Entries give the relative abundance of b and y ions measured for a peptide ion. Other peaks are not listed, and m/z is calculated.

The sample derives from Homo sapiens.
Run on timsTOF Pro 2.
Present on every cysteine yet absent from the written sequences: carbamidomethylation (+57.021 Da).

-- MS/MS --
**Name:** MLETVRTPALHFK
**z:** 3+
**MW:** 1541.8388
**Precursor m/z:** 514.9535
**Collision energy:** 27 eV
245.132 <1945> (b2)
431.240 <2257> (y3)
485.285 <1805> (y8++)
534.819 <2153> (y9++)
544.324 <2014> (y4)
585.343 <4375> (y10++)
615.361 <2188> (y5)
625.340 <1459> (b11++)
649.864 <10000> (y11++)
706.406 <1528> (y12++)
712.414 <2222> (y6)
813.462 <1077> (y7)
831.439 <1632> (b7)
999.529 <764> (b9)

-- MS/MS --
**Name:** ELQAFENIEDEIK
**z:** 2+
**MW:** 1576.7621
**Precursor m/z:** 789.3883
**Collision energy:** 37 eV
243.134 <1683> (b2)
260.197 <1702> (y2)
371.193 <1664> (b3)
389.239 <445> (y3)
442.230 <1586> (b4)
504.266 <4585> (y4)
589.298 <1664> (b5)
633.309 <4836> (y5)
718.341 <2224> (b6)
746.393 <2998> (y6)
832.384 <1219> (b7)
860.436 <4526> (y7)
945.468 <193> (b8)
989.479 <10000> (y8)
1074.510 <948> (b9)
1136.547 <3367> (y9)
1189.537 <812> (b10)
1207.584 <6558> (y10)
1318.580 <928> (b11)
1335.643 <1548> (y11)
1431.664 <851> (b12)

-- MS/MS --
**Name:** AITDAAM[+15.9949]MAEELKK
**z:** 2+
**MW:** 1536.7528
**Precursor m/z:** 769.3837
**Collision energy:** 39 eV
275.208 <5928> (y2)
388.292 <3611> (y3)
401.203 <8335> (b4)
472.240 <2964> (b5)
517.334 <9165> (y4)
646.377 <5464> (y5)
690.313 <4536> (b7)
717.414 <10000> (y6)
848.455 <8706> (y7)
995.490 <2500> (y8)
1021.433 <2130> (b10)
1066.527 <5186> (y9)
1137.564 <2500> (y10)
1150.475 <5093> (b11)
1252.591 <4260> (y11)
1263.560 <8335> (b12)
1353.639 <1019> (y12)
1391.655 <2964> (b13)

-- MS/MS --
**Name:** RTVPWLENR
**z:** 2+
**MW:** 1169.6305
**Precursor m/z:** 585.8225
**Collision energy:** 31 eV
357.224 <10000> (b3)
531.289 <3774> (y4)
640.357 <6938> (b5)
753.441 <2754> (b6)
814.421 <8369> (y6)
882.483 <5508> (b7)
913.489 <3674> (y7)
996.526 <4795> (b8)
1014.537 <2347> (y8)